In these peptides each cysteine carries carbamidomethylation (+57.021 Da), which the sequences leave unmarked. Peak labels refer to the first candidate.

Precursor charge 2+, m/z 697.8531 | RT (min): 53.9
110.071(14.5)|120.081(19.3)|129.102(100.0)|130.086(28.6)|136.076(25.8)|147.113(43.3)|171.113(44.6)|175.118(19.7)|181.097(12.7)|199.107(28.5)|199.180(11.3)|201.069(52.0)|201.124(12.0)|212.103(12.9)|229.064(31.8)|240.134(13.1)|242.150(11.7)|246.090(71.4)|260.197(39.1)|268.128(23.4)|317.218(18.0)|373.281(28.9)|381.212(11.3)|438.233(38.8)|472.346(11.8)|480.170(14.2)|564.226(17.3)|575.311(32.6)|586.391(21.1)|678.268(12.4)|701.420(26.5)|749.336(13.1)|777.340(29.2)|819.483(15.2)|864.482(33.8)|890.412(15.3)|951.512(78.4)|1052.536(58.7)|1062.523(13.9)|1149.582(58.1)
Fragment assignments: y1 at 147.113, y2 at 260.197, y3 at 373.281, y4 at 472.346, y5 at 586.391, y6 at 701.420, y7 at 864.482, y8 at 951.512, y10²⁺ at 575.311, b2 at 246.090, y1-H2O at 129.102, y1-NH3 at 130.086, b2-NH3 at 229.064, int PT-CO at 171.113, int PT-H2O at 181.097, int PT at 199.107, int NP at 212.103, int SYDN at 480.170, int PTSYD at 564.226, int PTSYDN at 678.268, Imm-Y at 136.076
Interpretation: MNPTSYDNVLIK (0.99)
Calculated monoisotopic mass: 1393.6912 Da
Intensity explained: 61%
Source protein: Rho-related GTP-binding protein RhoF (RHOF, Q9HBH0)
Location: 101-112
Species: Homo sapiens
Neutral mass: 1393.692 Da

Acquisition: Biological source: Homo sapiens. Fragmented using HCD.